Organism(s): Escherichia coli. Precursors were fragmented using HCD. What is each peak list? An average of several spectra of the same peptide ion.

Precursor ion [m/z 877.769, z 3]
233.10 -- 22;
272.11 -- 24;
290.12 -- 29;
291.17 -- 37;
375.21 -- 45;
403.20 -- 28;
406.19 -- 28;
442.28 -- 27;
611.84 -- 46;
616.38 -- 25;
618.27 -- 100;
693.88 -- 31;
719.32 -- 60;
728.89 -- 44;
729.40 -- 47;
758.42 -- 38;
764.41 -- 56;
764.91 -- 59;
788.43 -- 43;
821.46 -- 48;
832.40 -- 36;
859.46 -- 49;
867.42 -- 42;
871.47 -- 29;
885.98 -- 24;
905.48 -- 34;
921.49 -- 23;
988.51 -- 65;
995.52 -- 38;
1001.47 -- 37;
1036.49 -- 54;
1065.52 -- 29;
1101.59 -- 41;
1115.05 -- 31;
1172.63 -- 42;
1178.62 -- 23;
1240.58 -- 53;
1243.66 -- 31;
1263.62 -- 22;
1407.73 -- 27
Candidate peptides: {"MTGIVKWFNADKGFGFITPDDGSK": "80%", "MTGLVKWFNADKGFGFITPDDGSK": "20%"}
I/L variants: identical fragment masses.
Interpreted peaks (top candidate):
291.17 y3
406.19 y4
618.27 y6
719.32 y7
832.40 y8
1036.49 y10
1240.58 y12
1001.47 y18 2+
1065.52 y19 2+
1115.05 y20 2+
233.10 b2
290.12 b3
403.20 b4
1263.62 b11
272.11 b3-H2O
375.21 a4